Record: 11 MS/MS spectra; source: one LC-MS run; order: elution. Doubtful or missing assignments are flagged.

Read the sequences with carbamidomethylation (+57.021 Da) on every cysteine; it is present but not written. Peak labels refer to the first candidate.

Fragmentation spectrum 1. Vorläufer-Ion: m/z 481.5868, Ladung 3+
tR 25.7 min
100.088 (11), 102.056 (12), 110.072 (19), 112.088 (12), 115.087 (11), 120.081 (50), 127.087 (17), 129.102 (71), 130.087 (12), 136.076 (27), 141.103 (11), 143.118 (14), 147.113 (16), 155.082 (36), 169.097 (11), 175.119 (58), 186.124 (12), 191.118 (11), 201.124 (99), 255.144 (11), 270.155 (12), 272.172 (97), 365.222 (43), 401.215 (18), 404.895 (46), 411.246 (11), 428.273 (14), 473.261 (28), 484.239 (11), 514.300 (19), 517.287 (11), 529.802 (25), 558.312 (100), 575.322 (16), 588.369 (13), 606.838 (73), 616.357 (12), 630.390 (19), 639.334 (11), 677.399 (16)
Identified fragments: y1+ +R (175.119), y2+ +P (272.172), y3+ +E (401.215), y4+ +I (514.300), y2-NH3+ (255.144), a2+ (186.124), E immonium (102.056), R-NH3 immonium (112.088)
Best match: VNGRP[+15.9949]LEM[+15.9949]IEPR 35%
Observed mass: 1441.739 Da

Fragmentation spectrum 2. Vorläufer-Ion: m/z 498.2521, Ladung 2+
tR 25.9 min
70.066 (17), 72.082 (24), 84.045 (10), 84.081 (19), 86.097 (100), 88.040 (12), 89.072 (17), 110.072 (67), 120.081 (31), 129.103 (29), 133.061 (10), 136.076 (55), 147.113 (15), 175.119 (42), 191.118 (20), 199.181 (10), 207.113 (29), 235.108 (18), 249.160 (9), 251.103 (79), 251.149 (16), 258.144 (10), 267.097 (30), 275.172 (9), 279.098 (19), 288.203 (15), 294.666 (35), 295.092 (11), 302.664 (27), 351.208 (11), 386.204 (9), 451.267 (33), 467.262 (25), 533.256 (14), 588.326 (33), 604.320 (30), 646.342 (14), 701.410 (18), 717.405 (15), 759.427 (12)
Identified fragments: y1+ +R (175.119), y2+ +I (288.203), y3+ +Y (451.267), y4+ +H[+15.9949] (604.320), y4++ (302.664), y5+ +L (717.405), b2+ +DY (279.098), a1+ (88.040), a2+ (251.103), L/I immonium (86.097), H immonium (110.072), Y immonium (136.076)
Best match: DYLH[+15.9949]YIR 40%
Observed mass: 994.490 Da

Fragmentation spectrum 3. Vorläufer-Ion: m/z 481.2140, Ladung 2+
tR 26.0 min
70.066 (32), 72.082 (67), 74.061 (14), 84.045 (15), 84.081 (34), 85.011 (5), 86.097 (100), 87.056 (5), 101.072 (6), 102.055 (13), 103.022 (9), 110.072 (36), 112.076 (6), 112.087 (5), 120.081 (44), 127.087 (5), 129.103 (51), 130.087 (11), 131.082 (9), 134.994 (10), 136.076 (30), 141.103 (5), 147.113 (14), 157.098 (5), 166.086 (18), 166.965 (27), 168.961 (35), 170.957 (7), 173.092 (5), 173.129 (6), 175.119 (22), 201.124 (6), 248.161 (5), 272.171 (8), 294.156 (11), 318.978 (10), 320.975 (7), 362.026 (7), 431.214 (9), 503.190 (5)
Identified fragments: no ion series assigned
Best match: none found
Observed mass: 960.413 Da

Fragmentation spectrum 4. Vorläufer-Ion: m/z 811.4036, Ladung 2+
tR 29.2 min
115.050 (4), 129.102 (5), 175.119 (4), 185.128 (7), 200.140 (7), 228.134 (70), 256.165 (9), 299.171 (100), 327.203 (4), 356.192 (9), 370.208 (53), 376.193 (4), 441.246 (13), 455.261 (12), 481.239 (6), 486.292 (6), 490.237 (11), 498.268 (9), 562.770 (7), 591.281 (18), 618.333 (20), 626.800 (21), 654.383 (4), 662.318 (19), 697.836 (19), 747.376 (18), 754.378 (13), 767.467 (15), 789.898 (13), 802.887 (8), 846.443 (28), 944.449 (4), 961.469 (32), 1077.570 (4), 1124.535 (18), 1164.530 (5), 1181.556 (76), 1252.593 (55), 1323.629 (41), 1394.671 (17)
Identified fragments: y1+ +R (175.119), y3+ +NS (376.193), y4+ +N (490.237), y5+ +K (618.333), y6+ +E (747.376), y7+ +V (846.443), y8+ +D (961.469), y8++ (481.239), y9+ +Y (1124.535), y9++ (562.770), y10+ +G (1181.556), y10++ (591.281), y11+ +A (1252.593), y11++ (626.800), y12+ +A (1323.629), y12++ (662.318), y13+ +A (1394.671), y13++ (697.836), y14++ +L (754.378), b1+ +[+43.0058]-A (115.050), b2+ +L (228.134), b3+ +A (299.171), b4+ +A (370.208), b5+ +A (441.246), b6+ +G (498.268), y8-NH3+ (944.449), y10-NH3+ (1164.530), a2+ (200.140), precursor-NH3++ (802.887), LA internal (185.128), LAA internal (256.165), LAAA internal (327.203)
Best match: [+43.0058]-ALAAAGYDVEKNNSR 90%
Intensity explained: 91%
Observed mass: 1620.793 Da

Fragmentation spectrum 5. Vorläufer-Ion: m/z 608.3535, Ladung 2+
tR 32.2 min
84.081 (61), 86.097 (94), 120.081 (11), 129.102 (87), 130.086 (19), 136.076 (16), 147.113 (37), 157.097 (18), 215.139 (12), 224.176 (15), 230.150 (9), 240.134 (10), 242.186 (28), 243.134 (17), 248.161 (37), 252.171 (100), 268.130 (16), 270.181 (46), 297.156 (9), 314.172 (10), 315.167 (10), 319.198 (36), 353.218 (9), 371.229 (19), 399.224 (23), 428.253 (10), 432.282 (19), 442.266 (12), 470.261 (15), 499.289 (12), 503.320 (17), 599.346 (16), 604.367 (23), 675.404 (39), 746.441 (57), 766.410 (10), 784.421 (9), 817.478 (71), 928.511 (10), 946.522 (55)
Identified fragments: y1+ +K (147.113), y2+ +T (248.161), y3+ +A (319.198), y4+ +L (432.282), y5+ +A (503.320), y6+ +T (604.367), y7+ +A (675.404), y8+ +A (746.441), y9+ +A (817.478), y10+ +E (946.522), b1+ +[+27.9949]-K (157.097), b2+ +L (270.181), b3+ +E (399.224), b4+ +A (470.261), b8+ (784.421), y1-NH3+ (130.086), y2-H2O+ (230.150), y10-H2O+ (928.511), b2-H2O+ (252.171), b8-H2O+ (766.410), a1+ (129.102), a2+ (242.186), a3+ (371.229), a4+ (442.266), precursor-H2O++ (599.346), LE-CO internal (215.139), LE internal (243.134), LEA internal (314.172), AAAT internal (315.167), K-NH3 immonium (84.081), L/I immonium (86.097)
Best match: [+27.9949]-KLEAAATALATK 85%
Intensity explained: 90%
Protein: Large ribosomal subunit protein uL4 (Rpl4, Q9D8E6)
Protein positions: 353-364
Observed mass: 1214.692 Da

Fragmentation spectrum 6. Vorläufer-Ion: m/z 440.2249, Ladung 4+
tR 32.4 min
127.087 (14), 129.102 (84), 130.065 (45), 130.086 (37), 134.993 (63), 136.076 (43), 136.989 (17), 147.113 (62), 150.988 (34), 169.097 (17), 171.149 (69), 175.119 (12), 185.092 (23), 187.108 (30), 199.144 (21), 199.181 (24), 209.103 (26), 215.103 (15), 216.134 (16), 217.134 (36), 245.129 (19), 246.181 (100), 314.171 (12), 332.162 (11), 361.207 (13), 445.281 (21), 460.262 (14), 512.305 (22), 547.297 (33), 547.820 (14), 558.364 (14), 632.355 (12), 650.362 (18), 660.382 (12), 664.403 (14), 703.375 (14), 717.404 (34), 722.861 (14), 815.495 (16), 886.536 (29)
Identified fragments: y1+ +K (147.113), y2+ +V (246.181), y3+ +D (361.207), y11++ (722.861), b2+ +VV (199.144), b3+ +D (314.171), y1-H2O+ (129.102), y1-NH3+ (130.086), a2+ (171.149), PFS internal (332.162), PFSKKD internal (703.375), Y immonium (136.076)
Best match: VVDPFSKKDW[+31.9898]YDVK 35%
Observed mass: 1756.870 Da

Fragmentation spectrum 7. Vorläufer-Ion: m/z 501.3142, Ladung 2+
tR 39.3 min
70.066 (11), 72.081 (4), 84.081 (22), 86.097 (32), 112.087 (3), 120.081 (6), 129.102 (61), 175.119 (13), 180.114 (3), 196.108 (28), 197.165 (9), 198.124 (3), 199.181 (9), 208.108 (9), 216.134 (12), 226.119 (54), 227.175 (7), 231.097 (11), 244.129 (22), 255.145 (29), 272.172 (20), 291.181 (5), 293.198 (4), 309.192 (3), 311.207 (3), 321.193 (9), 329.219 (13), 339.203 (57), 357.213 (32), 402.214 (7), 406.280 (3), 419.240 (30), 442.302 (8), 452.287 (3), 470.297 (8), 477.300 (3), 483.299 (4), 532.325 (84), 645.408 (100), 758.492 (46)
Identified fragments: y1+ +R (175.119), y2+ +P (272.172), y3+ +F (419.240), y4+ +L (532.325), y5+ +I (645.408), y6+ +L (758.492), b2+ +[+27.9949]-SK (244.129), b3+ +L (357.213), b4+ +I (470.297), y2-NH3+ (255.145), y3-NH3+ (402.214), b2-H2O+ (226.119), b3-H2O+ (339.203), b4-H2O+ (452.287), a2+ (216.134), a3+ (329.219), a4+ (442.302), LI-CO internal (199.181), LI internal (227.175), P immonium (70.066), K-NH3 immonium (84.081), L/I immonium (86.097), R-NH3 immonium (112.087), F immonium (120.081)
Best match: [+27.9949]-SKLILFPR 85%
Intensity explained: 79%
Protein: Large ribosomal subunit protein eL13 (Rpl13, P47963)
Protein positions: 122-129
Observed mass: 1000.614 Da

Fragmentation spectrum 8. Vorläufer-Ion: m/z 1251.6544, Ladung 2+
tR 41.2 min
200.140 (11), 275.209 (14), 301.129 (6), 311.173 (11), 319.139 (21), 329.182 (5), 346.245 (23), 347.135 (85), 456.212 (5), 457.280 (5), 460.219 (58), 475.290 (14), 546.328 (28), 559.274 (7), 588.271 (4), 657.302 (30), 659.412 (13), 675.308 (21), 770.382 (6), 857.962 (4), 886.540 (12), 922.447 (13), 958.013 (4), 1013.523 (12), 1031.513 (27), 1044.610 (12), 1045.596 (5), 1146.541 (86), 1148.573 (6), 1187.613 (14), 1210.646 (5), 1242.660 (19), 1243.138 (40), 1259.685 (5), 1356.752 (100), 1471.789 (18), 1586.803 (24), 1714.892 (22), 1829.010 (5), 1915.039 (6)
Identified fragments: y2+ +KK (275.209), y3+ +A (346.245), y4+ +E (475.290), y5+ +A (546.328), y6+ +L (659.412), y8+ +NL (886.540), y10+ +SA (1044.610), y12+ +SQ (1259.685), y13+ +P (1356.752), y14+ +D (1471.789), y15+ +D (1586.803), y16+ +K (1714.892), y16++ (857.962), y18+ +SL (1915.039), y18++ (958.013), b3+ +[+27.9949]-NGF (347.135), b4+ +I (460.219), b5+ +Q (588.271), b6+ +S (675.308), b9+ +LKD (1031.513), b10+ +D (1146.541), b17++ (922.447), y4-H2O+ (457.280), b6-H2O+ (657.302), b7-H2O+ (770.382), b9-H2O+ (1013.523), a3+ (319.139), precursor-H2O++ (1242.660), precursor-NH3++ (1243.138), AK internal (200.140), IQS-H2O internal (311.173), IQS internal (329.182), KDDP internal (456.212)
Best match: [+27.9949]-NGFIQSLKDDPSQSANLLAEAKK 90%
Intensity explained: 94%
Protein: Immunoglobulin G-binding protein A (spa, P38507)
Observed mass: 2501.294 Da

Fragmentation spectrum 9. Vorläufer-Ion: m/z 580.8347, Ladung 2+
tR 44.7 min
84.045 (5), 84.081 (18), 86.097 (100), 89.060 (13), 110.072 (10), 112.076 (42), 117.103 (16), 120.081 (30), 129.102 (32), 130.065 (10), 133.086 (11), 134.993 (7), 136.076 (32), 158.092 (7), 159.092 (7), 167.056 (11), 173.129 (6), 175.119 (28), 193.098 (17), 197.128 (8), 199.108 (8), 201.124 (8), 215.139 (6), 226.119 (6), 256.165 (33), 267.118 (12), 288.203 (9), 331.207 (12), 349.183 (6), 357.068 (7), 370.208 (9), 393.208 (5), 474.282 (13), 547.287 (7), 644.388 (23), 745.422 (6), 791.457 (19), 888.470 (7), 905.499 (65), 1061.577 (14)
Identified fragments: y1+ +R (175.119), y2+ +L (288.203), y3+ +W (474.282), y5+ +GI (644.388), y6+ +F (791.457), y7+ +N (905.499), b2+ +[+27.9949]-VK (256.165), b3+ +N (370.208), y1-NH3+ (158.092), y7-NH3+ (888.470), K-NH3 immonium (84.081), L/I immonium (86.097), F immonium (120.081), W immonium (159.092)
Best match: [+27.9949]-VKNFGIWLR 50% / VK[+27.9949]NFGIWLR 40%
The peaks do not settle the modification site.
Protein: Large ribosomal subunit protein eL20 (Rpl18a, P62717)
Protein positions: 75-83
Observed mass: 1159.655 Da

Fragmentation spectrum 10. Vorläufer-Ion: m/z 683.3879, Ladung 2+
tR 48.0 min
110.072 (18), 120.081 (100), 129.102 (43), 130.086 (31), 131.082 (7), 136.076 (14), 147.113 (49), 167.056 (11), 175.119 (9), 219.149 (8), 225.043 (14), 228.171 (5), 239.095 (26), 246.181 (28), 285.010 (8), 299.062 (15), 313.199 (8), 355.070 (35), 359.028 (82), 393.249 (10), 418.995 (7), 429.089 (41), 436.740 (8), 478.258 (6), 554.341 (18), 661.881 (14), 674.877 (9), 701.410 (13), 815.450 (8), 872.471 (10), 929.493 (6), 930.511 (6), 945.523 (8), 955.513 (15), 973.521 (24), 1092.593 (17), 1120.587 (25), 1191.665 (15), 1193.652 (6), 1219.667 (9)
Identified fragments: y1+ +K (147.113), y2+ +V (246.181), y3+ +F (393.249), b2+ +[+43.0058]-LR (313.199), b4+ +QI (554.341), b5+ +F (701.410), b6+ +N (815.450), b7+ +G (872.471), b7++ (436.740), b8+ +T (973.521), b9+ +F (1120.587), b10+ +V (1219.667), y1-NH3+ (130.086), y2-H2O+ (228.171), y10-H2O+ (1191.665), b8-H2O+ (955.513), b8-H2O++ (478.258), a1+ (129.102), a8+ (945.523), a9+ (1092.593), precursor-NH3++ (674.877), F immonium (120.081)
Best match: [+43.0058]-LRQIFNGTFVK 65%
Observed mass: 1364.761 Da

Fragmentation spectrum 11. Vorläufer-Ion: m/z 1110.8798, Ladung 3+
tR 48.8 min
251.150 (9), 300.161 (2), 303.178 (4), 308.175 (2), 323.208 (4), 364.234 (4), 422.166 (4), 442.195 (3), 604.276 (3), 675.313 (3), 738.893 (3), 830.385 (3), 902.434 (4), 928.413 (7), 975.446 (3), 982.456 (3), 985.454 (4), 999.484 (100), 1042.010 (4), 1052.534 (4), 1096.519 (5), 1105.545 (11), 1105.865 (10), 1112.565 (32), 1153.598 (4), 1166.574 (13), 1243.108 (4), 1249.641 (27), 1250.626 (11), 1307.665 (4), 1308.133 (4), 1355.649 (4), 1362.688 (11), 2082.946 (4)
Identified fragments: y2+ +QR (303.178), y5+ +NEE (675.313), y7+ +NL (902.434), y8+ +P (999.484), y9+ +L (1112.565), y10+ +H (1249.641), y11+ +L (1362.688), y20++ (1243.108), b5+ (604.276), b8+ +NKE (975.446), b15++ (928.413), b19++ (1166.574), y8-NH3+ (982.456), y17-NH3++ (1042.010), y18-H2O++ (1105.545), y22-NH3++ (1355.649), LH internal (251.150), ILH internal (364.234)
Best match: [+27.9949]-ADNKFNKEQQNAFYEILHLPNLNEEQR 30%
Observed mass: 3329.618 Da

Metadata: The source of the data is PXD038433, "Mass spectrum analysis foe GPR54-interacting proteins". Sample species: Mus musculus. The study asks how the GPCR Gpr54, activated by kisspeptin-10 (Kp-10), controls Src kinase activity in osteoclasts. Gpr54 was immunoprecipitated from RAW264.7 macrophage lysates with or without 20 minutes of Kp-10 treatment, and co-precipitated proteins, especially phosphatases, were identified by label-free mass spectrometry. Sample conditions: strain: RAW264.7; material: macrophage cell line whole-cell lysate; time: 20 minutes; extract: anti-Gpr54 immunoprecipitation, on-bead tryptic digest. The digesting enzyme was trypsin. The instrument in this experiment was Q Exactive; ions were fragmented by HCD.